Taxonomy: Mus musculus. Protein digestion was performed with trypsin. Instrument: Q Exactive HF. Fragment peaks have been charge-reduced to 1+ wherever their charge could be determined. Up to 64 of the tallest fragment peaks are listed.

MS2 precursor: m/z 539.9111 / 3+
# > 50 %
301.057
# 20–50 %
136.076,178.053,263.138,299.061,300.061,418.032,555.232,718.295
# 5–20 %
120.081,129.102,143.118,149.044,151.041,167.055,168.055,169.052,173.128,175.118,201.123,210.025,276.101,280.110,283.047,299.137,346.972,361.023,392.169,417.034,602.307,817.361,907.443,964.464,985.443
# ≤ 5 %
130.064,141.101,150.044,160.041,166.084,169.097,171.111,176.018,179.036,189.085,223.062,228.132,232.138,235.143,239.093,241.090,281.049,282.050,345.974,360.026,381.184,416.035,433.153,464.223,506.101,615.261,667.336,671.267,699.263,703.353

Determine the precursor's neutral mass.
1616.711 Da [(m/z − 1.00728) × 3].

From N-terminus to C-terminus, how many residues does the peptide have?
14 residues in total.

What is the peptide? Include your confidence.
SLTSEDPAVYYC[Carbamidomethyl]GR [almost certain, 99%]

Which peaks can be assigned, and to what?
m/z 136.076: Y immonium
m/z 173.128: a2
m/z 175.118: y1
m/z 201.123: b2
m/z 232.138: y2
m/z 392.169: y3
m/z 433.153: internal-TSED
m/z 555.232: y4
m/z 615.261: y10 2+
m/z 718.295: y5
m/z 817.361: y6
m/z 985.443: y8

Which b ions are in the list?
b2.

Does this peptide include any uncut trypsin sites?
No missed cleavages.